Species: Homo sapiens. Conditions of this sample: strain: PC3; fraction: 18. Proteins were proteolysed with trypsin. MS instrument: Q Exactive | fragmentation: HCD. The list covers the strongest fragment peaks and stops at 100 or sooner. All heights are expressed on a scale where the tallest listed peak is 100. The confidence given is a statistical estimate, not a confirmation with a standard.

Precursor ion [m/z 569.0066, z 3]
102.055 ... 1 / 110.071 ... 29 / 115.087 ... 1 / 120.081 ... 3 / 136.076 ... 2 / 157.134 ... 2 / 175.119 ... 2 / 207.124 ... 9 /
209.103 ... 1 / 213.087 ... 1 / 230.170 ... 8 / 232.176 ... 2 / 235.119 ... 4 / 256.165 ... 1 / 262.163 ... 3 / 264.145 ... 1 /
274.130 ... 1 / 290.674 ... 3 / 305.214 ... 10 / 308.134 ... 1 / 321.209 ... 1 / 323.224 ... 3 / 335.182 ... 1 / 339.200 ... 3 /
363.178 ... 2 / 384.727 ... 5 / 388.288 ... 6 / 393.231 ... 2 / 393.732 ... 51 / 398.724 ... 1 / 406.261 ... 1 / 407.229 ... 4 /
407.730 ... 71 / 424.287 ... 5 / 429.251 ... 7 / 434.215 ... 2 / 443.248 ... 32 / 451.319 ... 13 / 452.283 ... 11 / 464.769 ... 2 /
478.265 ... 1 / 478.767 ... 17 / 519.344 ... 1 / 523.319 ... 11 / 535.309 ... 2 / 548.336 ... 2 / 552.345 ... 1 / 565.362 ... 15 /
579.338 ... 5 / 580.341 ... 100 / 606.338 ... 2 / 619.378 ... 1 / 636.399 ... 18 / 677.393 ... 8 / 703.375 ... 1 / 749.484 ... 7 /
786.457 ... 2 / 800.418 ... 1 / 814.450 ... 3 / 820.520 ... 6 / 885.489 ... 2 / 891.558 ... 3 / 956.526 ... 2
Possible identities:
  (tmtpro)-FAGPHAALANK(tmtpro): 99%
PTMs: a TMTpro tag on the N-terminus and a TMTpro tag on K11
Formula: C66[13C]14H127N17[15N]4O19
Monoisotopic mass: 1703.9968 Da
Error: +0.7 ppm
Bond coverage: 10 of 10
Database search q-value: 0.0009
Protein match: Eukaryotic translation initiation factor 2A (EIF2A, Q9BY44)
Protein's organism: Homo sapiens
Neutral mass: 1703.998 Da
Order not fixed by the main ion series: none
Assigned peaks:
ion	m/z
y(1)	451.319
y(2)	565.362
y(3)	636.399
y(4)	749.484
y(5)	820.520
y(6)	891.558
b(1)	452.283
b(2)	523.319
b(3)	580.341
b(4)	677.393
b(5)	814.450
b(5)++	407.730
b(6)	885.489
b(6)++	443.248
b(7)	956.526
b(7)++	478.767
b(8)++	535.309
y(2)-NH3	548.336
y(3)-NH3	619.378
b(5)-H2O++	398.724
a(1)	424.287
a(3)	552.345
a(5)	786.457
PH-CO internal	207.124
HA internal	209.103
PH internal	235.119
AAL internal	256.165
AGPH internal	363.178
H immonium	110.071
F immonium	120.081
cleaved tag	305.214